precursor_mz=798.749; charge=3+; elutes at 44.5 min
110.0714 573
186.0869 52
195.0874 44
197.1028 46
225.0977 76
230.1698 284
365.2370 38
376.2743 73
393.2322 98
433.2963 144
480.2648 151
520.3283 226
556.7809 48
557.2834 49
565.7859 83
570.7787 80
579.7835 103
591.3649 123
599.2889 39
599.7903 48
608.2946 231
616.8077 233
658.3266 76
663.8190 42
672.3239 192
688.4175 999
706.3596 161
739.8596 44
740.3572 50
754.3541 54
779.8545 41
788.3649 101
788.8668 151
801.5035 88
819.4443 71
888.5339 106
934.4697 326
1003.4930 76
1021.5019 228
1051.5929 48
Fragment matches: 376.2743 [y(1)], 433.2963 [y(2)], 520.3283 [y(3)], 591.3649 [y(4)], 688.4175 [y(5)], 801.5035 [y(6)], 888.5339 [y(7)], 1051.5929 [y(8)], 393.2322 [b(1)], 480.2648 [b(2)], 706.3596 [b(4)], 819.4443 [b(5)], 934.4697 [b(6)], 1021.5019 [b(7)], 579.7835 [b(8)^2], 608.2946 [b(9)^2], 672.3239 [b(10)^2], 1003.4930 [b(7)-H2O], 570.7787 [b(8)-H2O^2], 599.2889 [b(9)-H2O^2], 788.3649 [b(12)-H2O^2], 365.2370 [a(1)], 186.0869 [int(GQ)], 195.0874 [int(HG)], 197.1028 [int(SH-CO)], 225.0977 [int(SH)], 110.0714 [H immonium], 230.1698 [tag ion], 599.7903 [b(9)-H2O^2+i], 788.8668 [b(12)-H2O^2+i]
Leading candidate: (+229.16)-YSPELDSHGQYSLPASGK(+229.16) (very strong, 99%)
Mods: a TMT 6/10/11-plex tag on the N-terminus and a TMT 6/10/11-plex tag on K18
Matched intensity: 87%
Bonds covered: 16 of 17
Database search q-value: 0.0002
Measured neutral mass: 2393.225 Da

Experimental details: Peptides were generated by digestion with trypsin.